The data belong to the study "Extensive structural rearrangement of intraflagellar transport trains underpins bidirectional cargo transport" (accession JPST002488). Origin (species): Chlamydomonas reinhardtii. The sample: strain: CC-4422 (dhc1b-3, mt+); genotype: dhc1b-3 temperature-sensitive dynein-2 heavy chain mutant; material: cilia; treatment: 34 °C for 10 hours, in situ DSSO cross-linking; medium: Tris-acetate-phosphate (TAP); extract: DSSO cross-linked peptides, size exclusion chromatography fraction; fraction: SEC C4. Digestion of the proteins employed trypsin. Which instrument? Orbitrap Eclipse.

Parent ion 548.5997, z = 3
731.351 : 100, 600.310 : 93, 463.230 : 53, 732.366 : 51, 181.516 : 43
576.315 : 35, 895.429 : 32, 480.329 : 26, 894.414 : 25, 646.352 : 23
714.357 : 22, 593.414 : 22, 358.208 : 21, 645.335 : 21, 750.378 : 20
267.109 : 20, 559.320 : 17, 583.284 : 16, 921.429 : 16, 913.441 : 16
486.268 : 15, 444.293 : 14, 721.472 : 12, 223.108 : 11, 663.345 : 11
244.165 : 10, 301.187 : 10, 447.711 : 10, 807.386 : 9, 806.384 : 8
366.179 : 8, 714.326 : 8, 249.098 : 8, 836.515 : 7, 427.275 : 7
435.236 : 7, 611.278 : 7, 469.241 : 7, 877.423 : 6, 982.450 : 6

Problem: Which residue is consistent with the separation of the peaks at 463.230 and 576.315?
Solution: Spacing 113.085 -> leucine or isoleucine (L/I), residue mass 113.084.

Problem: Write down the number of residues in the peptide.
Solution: The peptide is 15 residues long.

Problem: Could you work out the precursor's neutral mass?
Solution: It is 1642.777 Da, since (m/z − 1.00728) × 3 gives that value.

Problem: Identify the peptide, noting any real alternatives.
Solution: (ac)-SHPVISSYMNQGGPK
Probability correct: 0.99

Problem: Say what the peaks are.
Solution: 731.351 (y7), 600.310 (y6), 463.230 (b4), 732.366 (b7-H2O), 576.315 (b5), 895.429 (b8-H2O), 894.414 (y8), 358.208 (y4), 645.335 (b6-H2O), 750.378 (b7), 267.109 (b2), 583.284 (y6-NH3), 913.441 (b8), 486.268 (y5), 663.345 (b6), 244.165 (y2), 301.187 (y3), 447.711 (y8++), 366.179 (y7++), 714.326 (y7-NH3), 249.098 (b2-H2O), 435.236 (a4), 469.241 (y5-NH3)
Probable second peptide in the scan: RPLLLQNC(cam)SDGVLR (3+), giving 444.293 (y4), 480.329 (b4), 559.320 (y5), 593.414 (b5), 646.352 (y6), 721.472 (b6), 806.384 (y7)